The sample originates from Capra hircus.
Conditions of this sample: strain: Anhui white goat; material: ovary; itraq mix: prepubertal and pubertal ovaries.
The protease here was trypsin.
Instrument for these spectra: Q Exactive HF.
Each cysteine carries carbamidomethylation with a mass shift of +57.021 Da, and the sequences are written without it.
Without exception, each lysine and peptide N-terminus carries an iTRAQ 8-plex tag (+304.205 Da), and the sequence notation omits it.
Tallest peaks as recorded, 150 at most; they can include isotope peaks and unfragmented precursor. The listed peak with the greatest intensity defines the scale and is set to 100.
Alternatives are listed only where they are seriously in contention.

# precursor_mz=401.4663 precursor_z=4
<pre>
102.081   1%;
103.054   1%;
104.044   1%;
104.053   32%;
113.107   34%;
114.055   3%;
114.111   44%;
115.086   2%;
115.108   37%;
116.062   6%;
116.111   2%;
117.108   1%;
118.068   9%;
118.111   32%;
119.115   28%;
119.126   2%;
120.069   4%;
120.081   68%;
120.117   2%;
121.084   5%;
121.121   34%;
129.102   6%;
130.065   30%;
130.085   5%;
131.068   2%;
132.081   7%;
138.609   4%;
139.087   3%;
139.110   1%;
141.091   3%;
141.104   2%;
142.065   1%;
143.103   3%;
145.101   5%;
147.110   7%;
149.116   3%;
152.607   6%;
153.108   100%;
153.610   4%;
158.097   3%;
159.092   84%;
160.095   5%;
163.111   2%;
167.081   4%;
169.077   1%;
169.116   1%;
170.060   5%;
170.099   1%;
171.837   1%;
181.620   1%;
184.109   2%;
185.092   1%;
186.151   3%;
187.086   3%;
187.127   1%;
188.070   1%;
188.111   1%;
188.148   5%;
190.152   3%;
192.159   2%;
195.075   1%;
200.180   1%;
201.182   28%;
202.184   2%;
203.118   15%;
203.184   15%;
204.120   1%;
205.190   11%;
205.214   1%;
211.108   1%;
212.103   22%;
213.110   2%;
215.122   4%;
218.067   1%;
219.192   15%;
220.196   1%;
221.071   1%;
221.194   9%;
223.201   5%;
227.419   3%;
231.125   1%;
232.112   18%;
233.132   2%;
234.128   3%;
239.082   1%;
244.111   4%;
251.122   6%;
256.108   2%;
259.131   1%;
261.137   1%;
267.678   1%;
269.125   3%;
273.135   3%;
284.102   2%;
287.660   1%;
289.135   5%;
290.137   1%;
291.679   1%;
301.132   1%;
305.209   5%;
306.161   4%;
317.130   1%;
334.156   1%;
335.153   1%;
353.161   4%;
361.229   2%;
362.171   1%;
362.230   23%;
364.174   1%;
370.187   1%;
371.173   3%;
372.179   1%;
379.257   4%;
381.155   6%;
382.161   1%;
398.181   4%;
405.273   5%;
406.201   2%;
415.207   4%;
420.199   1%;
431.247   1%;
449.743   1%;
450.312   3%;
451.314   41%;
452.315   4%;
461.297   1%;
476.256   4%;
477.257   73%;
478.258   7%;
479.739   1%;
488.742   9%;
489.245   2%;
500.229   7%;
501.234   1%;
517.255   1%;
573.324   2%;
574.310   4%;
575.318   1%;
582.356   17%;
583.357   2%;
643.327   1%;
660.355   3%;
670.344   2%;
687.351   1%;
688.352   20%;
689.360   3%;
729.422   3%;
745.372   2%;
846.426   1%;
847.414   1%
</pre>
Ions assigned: imm. M (104.053), tag reporter (113.107), tag reporter (114.111), tag reporter (115.108), tag reporter (116.111), tag reporter (117.108), tag reporter (118.111), tag reporter (119.115), tag reporter (120.117), tag reporter (121.121), imm. W (159.092), imm. W+i (160.095), y2(2+) (291.679), cleaved tag (305.209), b1 (362.230), internal PNW (398.181), y4-17(2+) (449.743), y1 (451.314), y1+i (452.315), b2 (477.257), b2+i (478.258), b3 (574.310), b3+i (575.318), y2 (582.356), y2+i (583.357), a4 (660.355), b4-18 (670.344), b4 (688.352), b4+i (689.360), y3 (729.422)
Proposed peptide: GDPNWFMK
Assignment confidence: confident
Chemical formula: C60[13C]14H111N17[15N]2O18S; Theoretical neutral mass: 1601.8486 Da; Error: -7.8 ppm; Matched intensity: 47%; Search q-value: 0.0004; Neutral mass: 1601.836 Da; Order not shown by the fragments: none